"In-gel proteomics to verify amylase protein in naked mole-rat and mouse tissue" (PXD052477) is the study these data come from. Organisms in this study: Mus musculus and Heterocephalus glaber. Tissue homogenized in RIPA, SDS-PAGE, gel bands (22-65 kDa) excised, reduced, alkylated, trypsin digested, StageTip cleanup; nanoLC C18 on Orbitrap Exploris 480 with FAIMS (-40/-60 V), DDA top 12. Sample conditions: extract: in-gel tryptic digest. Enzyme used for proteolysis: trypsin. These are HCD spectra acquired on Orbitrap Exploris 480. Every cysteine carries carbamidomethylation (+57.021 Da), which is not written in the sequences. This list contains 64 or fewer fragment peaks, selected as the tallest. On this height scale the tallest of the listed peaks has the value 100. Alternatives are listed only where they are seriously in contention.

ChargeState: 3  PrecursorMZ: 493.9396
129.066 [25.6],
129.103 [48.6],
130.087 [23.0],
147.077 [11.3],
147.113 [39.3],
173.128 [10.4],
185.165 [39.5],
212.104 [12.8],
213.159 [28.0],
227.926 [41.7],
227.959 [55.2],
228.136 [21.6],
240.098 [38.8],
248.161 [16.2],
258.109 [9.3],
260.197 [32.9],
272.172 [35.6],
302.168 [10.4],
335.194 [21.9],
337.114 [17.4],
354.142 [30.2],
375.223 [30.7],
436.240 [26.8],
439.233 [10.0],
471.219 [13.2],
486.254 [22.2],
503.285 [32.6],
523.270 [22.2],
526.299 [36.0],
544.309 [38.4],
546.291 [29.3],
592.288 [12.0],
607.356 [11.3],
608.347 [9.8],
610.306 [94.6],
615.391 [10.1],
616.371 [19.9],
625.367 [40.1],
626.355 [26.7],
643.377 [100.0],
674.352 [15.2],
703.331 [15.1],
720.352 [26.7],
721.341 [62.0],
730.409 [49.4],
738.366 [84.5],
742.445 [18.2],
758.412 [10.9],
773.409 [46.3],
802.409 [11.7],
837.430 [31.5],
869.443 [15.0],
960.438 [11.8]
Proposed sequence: KNSLTVVQSSTSTK
Match probability: 99%
Modified residues: none | Chemical formula: C61H110N18O24 | Calculated mass: 1478.7940 Da | Precursor mass error: +2.0 ppm | Matched intensity: 51% | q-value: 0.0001 | Protein's organism: Mus musculus | Order not fixed by the main ion series: K1-T5
Fragment ions: {"129.103": "y1-H2O", "130.087": "y1-NH3", "147.113": "y1", "228.136": "int VQ", "248.161": "y2", "335.194": "y3", "436.240": "y4", "523.270": "y5", "526.299": "b5-H2O", "544.309": "b5", "592.288": "y6-H2O", "610.306": "y6", "625.367": "b6-H2O", "626.355": "b6-NH3", "643.377": "b6", "720.352": "y7-H2O", "721.341": "y7-NH3", "738.366": "y7", "742.445": "b7", "837.430": "y8"}